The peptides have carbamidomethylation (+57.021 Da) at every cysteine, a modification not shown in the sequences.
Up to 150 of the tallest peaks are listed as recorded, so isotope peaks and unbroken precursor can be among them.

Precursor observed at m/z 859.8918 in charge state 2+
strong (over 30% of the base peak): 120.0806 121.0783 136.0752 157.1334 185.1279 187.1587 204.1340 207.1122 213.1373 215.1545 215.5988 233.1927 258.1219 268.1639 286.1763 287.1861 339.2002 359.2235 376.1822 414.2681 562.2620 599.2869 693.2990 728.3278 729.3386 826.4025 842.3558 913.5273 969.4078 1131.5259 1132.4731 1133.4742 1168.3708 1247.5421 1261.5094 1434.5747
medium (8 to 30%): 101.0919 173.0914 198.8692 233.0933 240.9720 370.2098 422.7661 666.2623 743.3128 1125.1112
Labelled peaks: {"120.08": "Imm-F", "136.08": "Imm-Y", "157.13": "a2", "173.09": "internal TA", "185.13": "b2", "204.13": "y2", "268.16": "b3-H2O", "286.18": "b3", "339.20": "b4-H2O", "376.18": "y4", "562.26": "y5", "693.30": "y6", "969.41": "y8", "1132.47": "y9", "1133.47": "y9 isotope", "1261.51": "y10"}
Peptide matches:
1) ALTATEYFEMWGDGK (prob. 0.99)
Mods: none | Molecular formula: C78H111N17O25S | Precursor mass error: +1.9 ppm | Matched intensity: 42% | Backbone bonds with an ion: 9 of 14 | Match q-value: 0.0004 | Precursor neutral mass: 1717.769 Da

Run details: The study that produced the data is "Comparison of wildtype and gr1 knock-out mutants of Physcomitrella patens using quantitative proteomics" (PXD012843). The sample was prepared from Physcomitrium patens. Experimental condition: material: protonema; treatment: low light; mixed genotypes: wild type background (plastid roGFP2 sensor line) and gr1 knockout. The proteins underwent trypsin digestion. Fragment spectra were generated by HCD and measured on Q Exactive.